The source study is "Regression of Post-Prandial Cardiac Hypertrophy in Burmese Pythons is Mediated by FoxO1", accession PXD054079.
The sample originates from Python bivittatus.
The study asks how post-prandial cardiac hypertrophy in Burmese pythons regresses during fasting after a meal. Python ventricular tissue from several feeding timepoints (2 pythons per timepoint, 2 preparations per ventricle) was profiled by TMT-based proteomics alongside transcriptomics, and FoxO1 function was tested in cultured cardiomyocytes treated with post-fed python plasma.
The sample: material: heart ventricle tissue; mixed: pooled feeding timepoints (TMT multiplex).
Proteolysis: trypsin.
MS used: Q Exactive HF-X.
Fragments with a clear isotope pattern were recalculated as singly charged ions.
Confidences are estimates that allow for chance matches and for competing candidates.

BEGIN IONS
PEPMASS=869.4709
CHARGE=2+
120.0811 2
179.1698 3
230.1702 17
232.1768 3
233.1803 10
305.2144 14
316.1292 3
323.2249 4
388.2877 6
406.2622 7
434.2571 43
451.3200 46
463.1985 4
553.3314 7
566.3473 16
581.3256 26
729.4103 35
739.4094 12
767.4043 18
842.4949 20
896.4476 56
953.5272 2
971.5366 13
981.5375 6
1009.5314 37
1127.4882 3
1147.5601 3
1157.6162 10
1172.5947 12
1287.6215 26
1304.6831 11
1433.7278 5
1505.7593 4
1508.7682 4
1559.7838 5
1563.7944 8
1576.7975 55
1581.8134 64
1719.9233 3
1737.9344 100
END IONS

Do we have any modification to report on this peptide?
Yes. On the peptide: a TMTpro tag on the N-terminus and a TMTpro tag on K8.

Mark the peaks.
y(1) = 451.32 | y(2) = 566.35 | y(3) = 729.41 | y(4) = 842.49 | y(5) = 971.54 | y(6) = 1157.62 | y(7) = 1304.68 | b(1) = 434.26 | b(2) = 581.33 | b(3) = 767.40 | b(4) = 896.45 | b(5) = 1009.53 | b(6) = 1172.59 | b(7) = 1287.62 | y(5)-H2O = 953.53 | a(1) = 406.26 | a(2) = 553.33 | a(3) = 739.41 | a(5) = 981.54 | precursor = 1737.93 | internal WE = 316.13 | internal FWE = 463.20 | imm. F = 120.08 | whole tag = 305.21

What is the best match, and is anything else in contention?
[+304.2071]-EFWEIYDK[+304.2071]
Est. probability: 99%

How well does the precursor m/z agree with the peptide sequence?
With a calculated m/z of 869.4708, the error comes to +0.1 ppm.

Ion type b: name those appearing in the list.
b1, b2, b3, b4, b5, b6 and b7.

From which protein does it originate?
Annexin (ANXA6, A0A9F2NVL4), residues 435 to 442.